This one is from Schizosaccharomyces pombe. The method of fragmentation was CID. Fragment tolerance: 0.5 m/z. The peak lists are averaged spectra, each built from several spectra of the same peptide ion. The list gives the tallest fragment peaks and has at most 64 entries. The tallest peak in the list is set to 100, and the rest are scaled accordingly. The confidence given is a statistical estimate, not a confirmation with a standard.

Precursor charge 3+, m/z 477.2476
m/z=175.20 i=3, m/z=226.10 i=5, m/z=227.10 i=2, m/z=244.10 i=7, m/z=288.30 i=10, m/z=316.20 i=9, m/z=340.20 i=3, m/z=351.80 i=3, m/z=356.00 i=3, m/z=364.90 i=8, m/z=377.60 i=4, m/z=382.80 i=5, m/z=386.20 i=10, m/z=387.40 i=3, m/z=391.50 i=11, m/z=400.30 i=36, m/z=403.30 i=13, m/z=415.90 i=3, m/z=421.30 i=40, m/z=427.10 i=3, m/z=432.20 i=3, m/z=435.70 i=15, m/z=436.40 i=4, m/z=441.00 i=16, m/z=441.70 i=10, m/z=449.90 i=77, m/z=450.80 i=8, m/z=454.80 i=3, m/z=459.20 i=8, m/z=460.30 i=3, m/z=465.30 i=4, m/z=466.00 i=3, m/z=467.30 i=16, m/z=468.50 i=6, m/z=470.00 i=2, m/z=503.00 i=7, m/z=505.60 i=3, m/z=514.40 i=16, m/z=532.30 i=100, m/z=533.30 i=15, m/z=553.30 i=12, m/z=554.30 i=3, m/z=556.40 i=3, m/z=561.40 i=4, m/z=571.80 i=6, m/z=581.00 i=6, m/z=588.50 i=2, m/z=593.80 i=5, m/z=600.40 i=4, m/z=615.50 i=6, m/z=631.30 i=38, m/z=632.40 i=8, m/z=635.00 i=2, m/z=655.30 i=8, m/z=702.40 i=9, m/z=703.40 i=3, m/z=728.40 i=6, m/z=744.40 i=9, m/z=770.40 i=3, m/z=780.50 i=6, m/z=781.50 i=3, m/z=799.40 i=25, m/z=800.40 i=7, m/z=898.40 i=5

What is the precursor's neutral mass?
In daltons, 1428.721, from (m/z − 1.00728) × 3.

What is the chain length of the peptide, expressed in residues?
Number of residues: 12.

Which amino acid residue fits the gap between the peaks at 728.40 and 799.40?
The separation is 71.00, consistent with alanine (A) at residue mass 71.04.

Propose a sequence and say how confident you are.
DKLDQQAVEDLR
ID confidence: very high
Close rivals: none in contention

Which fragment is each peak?
mz,ion
175.20,y1
226.10,b2-H2O
244.10,b2
288.30,y2
316.20,y5²⁺
340.20,b3-NH3
351.80,y6²⁺
364.90,b6²⁺
386.20,y3-NH3
387.40,y3-NH3 isotope
391.50,b7-H2O²⁺
400.30,b7²⁺
403.30,y3
415.90,y7²⁺
441.00,b8-H2O²⁺
449.90,b8²⁺
514.40,b9²⁺
532.30,y4
533.30,y4 isotope
571.80,b10²⁺
593.80,y10²⁺
600.40,b5
631.30,y5
632.40,y5 isotope
702.40,y6
703.40,y6 isotope
728.40,b6
799.40,b7
800.40,b7 isotope
898.40,b8

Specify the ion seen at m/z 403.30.
The annotation at m/z 403.30 is y3, which stands for the last 3 residues (DLR), charge 1+.